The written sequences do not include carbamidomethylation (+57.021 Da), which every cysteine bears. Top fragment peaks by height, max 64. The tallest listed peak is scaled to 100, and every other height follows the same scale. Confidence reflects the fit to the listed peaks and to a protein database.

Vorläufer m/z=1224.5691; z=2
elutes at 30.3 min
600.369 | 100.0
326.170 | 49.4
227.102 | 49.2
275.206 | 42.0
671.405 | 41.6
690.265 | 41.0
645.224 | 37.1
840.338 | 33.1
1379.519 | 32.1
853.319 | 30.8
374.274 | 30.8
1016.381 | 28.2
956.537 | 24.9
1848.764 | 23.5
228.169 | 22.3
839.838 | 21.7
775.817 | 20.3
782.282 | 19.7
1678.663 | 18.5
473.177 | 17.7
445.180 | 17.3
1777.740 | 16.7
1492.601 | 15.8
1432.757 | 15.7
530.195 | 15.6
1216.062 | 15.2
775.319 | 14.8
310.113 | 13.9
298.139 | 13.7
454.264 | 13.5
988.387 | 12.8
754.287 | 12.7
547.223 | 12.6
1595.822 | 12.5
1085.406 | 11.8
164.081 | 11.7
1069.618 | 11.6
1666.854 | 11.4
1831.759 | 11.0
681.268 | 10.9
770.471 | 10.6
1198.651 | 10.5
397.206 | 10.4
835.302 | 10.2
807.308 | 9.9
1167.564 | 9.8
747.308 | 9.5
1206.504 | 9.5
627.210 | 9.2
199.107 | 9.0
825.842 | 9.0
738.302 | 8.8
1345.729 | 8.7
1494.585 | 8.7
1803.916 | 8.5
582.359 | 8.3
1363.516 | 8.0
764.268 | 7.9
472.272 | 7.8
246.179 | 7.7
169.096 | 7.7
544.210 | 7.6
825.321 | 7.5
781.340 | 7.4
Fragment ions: 275.206 y2; 374.274 y3; 600.369 y5; 671.405 y6; 770.471 y7; 956.537 y9; 1069.618 y10; 1198.651 y11; 1345.729 y12; 1432.757 y13; 1595.822 y14; 1666.854 y15; 1803.916 y16; 473.177 b4; 530.195 b5; 645.224 b6; 782.282 b7; 853.319 b8; 1016.381 b9; 1379.519 b12; 690.265 b12^2; 1492.601 b13; 775.319 b14^2; 1678.663 b15; 839.838 b15^2; 1777.740 b16; 1848.764 b17; 582.359 y5-18; 627.210 b6-18; 764.268 b7-18; 835.302 b8-18; 1085.406 b10-18; 1831.759 b17-17; 445.180 a4; 754.287 a7; 825.321 a8; 988.387 a9; 1216.062 precursor-17^2; 169.096 internal AP; 199.107 internal PE-28; 227.102 internal PE; 228.169 internal VK; 298.139 internal APE; 310.113 internal HGD; 326.170 internal PEV; 397.206 internal EVAP; 454.264 internal PEVK; 775.817 b14^2 isotope; 840.338 b15^2 isotope
ID: N(+0.98)GYHGDHAYSFEIGEVAPEVKK (good, 95%)
Modified residues: deamidation on N1; Bond coverage: 16 of 21; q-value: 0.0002; Organism: Flavobacterium johnsoniae; Measured neutral mass: 2447.124 Da; Residues the ladder does not order: N1-H4, P18-E19

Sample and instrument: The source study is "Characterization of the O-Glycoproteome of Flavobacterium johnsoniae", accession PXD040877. This sample is of Flavobacterium johnsoniae UW101 origin. Conditions of this sample: strain: UW101; material: soluble fraction; extract: SDS-PAGE gel bands, trypsin digest. Peptides were generated by digestion with trypsin. The instrument used was Orbitrap Fusion Lumos.